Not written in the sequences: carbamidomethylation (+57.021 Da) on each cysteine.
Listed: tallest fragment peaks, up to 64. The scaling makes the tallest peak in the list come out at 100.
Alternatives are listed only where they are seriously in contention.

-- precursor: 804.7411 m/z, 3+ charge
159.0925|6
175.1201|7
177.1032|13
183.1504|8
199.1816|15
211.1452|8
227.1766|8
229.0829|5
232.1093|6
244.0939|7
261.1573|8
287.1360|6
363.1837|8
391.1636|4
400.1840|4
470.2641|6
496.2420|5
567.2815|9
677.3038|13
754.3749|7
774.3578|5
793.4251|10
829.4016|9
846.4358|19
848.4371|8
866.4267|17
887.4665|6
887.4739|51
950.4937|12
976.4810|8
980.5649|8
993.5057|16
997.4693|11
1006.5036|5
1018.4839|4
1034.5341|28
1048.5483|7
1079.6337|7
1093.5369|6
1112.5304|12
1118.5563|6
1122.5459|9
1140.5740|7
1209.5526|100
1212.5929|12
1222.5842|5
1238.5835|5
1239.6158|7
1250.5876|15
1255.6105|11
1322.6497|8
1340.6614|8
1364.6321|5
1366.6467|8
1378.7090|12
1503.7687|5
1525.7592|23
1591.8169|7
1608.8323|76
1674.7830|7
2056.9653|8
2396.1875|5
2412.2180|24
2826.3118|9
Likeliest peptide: DRYGGQPLFSEKFPTLWSGAR [90%]
Modifications: none | Matched intensity: 26% | Bond coverage: 7 of 20 | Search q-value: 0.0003 | Protein match: Heterogeneous nuclear ribonucleoprotein U-like protein 2 (HNRNPUL2, Q1KMD3)
Fragment annotation: y1 175.1201, y8 887.4739, y9 1034.5341, y12 1378.7090, b6 677.3038, b7 774.3578, b11 1250.5876, b13 1525.7592, y20-17^2 1140.5740, b13-18^2 754.3749, a11 1222.5842, p 2412.2180, imm. W 159.0925

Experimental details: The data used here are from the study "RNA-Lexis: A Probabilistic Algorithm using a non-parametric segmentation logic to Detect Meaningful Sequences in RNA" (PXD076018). Organism(s): Homo sapiens. Proteins were proteolysed with trypsin. The instrument used was Orbitrap Exploris 480. Fragments with a clear isotope pattern were recalculated as singly charged ions.